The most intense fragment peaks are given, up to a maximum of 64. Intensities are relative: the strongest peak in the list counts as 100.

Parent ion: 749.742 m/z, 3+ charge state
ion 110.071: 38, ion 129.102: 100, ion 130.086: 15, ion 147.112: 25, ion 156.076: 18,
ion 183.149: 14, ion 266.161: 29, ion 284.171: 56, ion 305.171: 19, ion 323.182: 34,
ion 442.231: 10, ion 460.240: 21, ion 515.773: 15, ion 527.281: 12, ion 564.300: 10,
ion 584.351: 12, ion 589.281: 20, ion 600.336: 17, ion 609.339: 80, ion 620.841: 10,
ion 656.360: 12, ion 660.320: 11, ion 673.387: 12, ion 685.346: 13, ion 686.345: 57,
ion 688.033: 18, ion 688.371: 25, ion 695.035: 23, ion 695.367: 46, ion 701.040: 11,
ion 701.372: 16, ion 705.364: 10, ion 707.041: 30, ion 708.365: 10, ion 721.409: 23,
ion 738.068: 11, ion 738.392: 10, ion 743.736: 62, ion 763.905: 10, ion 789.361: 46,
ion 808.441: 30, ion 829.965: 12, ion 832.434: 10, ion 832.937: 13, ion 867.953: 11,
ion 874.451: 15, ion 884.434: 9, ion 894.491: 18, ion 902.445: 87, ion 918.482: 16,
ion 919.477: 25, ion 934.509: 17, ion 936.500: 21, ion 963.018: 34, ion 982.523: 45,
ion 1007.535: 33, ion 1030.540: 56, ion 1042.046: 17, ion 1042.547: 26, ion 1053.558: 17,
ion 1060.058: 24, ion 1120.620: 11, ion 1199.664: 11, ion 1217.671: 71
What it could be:
  KGHHEAEIKPLAQSHATKHK (uncertain)
  KGHHEAELKPLAQSHATKHK (uncertain)
Mass alone cannot separate the I and L versions.
Neutral mass: 2246.204 Da
Fragment matches for the first candidate:
imm. H 110.071
y1-H2O 129.102
y1-NH3 130.086
y1 147.112
y2-H2O 266.161
y2 284.171
b3-H2O 305.171
b3 323.182
b4-H2O 442.231
b4 460.240
b9 2+ 515.773
b10 2+ 564.300
y5 584.351
b5 589.281
y11-H2O 2+ 600.336
y11 2+ 609.339
b11 2+ 620.841
b12 2+ 656.360
b6 660.320
y12 2+ 673.387
y18 3+ 688.033
y18 3+ isotope 688.371
y19 3+ 707.041
y6 721.409
precursor-H2O 3+ 743.736
b14 2+ 763.905
b7 789.361
y7 808.441
y15 2+ 829.965
b15 2+ 832.434
b15 2+ isotope 832.937
b16 2+ 867.953
a8 874.451
b8-H2O 884.434
y16 2+ 894.491
b8 902.445
b17 2+ 918.482
y8-NH3 919.477
y8 936.500
y17 2+ 963.018
b18 2+ 982.523
y9 1007.535
b9 1030.540
b19-H2O 2+ 1042.046
b19-NH3 2+ 1042.547
y19 2+ 1060.058
y10 1120.620
y11-H2O 1199.664
y11 1217.671

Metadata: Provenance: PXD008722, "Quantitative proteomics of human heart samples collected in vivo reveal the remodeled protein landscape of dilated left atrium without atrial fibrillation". The sample material stems from Homo sapiens. Experimental condition: material: right atrium biopsy; clinical group: mitral valve regurgitation; fraction: 9. The digest was prepared with trypsin. Fragmentation by HCD; spectra measured on Q Exactive.